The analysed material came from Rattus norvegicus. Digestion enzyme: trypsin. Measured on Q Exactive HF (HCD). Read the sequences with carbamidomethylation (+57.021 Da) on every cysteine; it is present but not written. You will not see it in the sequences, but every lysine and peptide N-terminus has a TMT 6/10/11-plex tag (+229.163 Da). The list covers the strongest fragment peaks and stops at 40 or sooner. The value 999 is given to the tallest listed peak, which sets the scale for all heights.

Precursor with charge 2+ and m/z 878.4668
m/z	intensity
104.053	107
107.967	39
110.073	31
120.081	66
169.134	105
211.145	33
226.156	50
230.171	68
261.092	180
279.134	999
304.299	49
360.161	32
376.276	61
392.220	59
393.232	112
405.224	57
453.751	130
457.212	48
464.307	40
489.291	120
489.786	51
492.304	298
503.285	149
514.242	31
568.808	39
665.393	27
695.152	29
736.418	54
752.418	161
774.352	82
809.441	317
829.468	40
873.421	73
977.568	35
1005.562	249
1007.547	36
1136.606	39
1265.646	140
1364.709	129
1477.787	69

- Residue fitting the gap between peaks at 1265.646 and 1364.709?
  The interval measures 99.063 and matches valine (V), residue mass 99.068.

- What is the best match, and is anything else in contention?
  1. YVPYGPVMEVLPY, probability 99%

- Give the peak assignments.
  104.053,imm(M)
211.145,internal LP
230.171,tag ion
261.092,internal ME
279.134,y2
360.161,internal VME
392.220,y3
393.232,b1
457.212,internal PVME
464.307,a2
492.304,b2
752.418,b4
809.441,b5
977.568,a7
1005.562,b7
1136.606,b8
1265.646,b9
1364.709,b10
1477.787,b11